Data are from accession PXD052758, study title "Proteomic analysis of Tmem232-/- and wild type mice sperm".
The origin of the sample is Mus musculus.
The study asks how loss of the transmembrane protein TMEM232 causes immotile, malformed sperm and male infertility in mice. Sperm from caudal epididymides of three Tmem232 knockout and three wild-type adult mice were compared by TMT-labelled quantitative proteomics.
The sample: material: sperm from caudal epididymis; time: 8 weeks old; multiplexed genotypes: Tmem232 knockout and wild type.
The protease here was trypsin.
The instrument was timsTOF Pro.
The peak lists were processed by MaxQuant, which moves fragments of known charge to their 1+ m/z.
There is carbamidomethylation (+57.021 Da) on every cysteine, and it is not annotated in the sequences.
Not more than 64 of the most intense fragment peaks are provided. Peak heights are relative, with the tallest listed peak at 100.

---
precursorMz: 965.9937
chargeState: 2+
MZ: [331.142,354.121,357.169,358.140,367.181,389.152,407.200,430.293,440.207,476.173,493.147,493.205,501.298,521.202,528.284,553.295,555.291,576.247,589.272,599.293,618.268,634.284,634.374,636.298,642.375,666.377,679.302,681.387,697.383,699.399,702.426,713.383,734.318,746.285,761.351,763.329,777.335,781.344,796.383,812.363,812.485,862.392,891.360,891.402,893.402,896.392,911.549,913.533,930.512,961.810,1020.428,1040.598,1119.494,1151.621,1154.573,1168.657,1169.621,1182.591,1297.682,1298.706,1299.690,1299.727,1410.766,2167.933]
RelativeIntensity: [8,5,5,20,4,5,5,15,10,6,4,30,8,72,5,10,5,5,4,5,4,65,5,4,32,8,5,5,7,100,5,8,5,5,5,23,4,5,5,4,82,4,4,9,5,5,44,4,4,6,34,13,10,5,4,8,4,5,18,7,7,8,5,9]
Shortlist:
1. M(ox)LN(-nh3)YIEQEVIGPDGLIK (likely, 75%)
Measured neutral mass: 1929.973 Da
Assigned peaks:
b3: 358.140
y4: 430.293
a4: 493.205
b4: 521.202
b5: 634.284
y6: 642.375
y7-H2O: 681.387
y13-NH3^2+: 697.383
y7: 699.399
b6: 763.329
y8: 812.485
y9: 911.549
b8: 1020.428
y10: 1040.598
b9: 1119.494
y11-NH3: 1151.621
y11: 1168.657
y12: 1297.682
y13: 1410.766